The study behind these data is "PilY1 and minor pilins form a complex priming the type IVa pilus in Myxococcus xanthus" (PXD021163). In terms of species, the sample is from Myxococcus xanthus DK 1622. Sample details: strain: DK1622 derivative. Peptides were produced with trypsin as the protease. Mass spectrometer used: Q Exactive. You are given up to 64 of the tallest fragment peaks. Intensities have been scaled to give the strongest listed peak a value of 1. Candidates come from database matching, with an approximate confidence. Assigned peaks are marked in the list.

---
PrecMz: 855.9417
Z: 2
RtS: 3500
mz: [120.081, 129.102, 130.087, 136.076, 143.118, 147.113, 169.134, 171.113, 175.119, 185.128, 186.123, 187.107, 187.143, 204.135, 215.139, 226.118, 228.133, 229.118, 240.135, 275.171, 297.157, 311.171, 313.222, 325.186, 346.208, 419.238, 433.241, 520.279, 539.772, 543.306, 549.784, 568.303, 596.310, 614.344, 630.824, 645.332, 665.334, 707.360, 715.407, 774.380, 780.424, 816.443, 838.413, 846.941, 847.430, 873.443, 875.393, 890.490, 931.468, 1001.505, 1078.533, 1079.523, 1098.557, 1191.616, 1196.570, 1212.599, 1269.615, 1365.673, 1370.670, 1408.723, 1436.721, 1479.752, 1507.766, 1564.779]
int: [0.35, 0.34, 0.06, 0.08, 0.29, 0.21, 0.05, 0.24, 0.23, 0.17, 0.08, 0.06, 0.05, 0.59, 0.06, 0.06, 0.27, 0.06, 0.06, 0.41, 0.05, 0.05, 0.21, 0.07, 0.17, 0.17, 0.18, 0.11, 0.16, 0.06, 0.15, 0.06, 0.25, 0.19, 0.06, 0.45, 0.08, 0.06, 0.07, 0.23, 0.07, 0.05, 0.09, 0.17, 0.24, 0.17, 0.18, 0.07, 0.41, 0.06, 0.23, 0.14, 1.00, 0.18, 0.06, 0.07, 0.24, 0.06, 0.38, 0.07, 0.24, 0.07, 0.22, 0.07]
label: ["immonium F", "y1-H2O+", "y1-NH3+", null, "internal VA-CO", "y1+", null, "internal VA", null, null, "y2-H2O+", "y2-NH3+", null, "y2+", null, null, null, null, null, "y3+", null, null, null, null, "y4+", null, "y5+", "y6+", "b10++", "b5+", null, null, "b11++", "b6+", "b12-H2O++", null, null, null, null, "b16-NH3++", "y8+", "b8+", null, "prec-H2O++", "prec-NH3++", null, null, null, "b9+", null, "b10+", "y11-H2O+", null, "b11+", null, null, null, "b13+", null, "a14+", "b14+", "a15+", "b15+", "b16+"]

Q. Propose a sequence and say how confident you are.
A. RMGVVATTDFLSSAAGK
Conf.: 90%

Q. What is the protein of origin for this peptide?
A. TIGR02265 family protein (MXAN_7352, Q1CVW3), residues 93 to 109.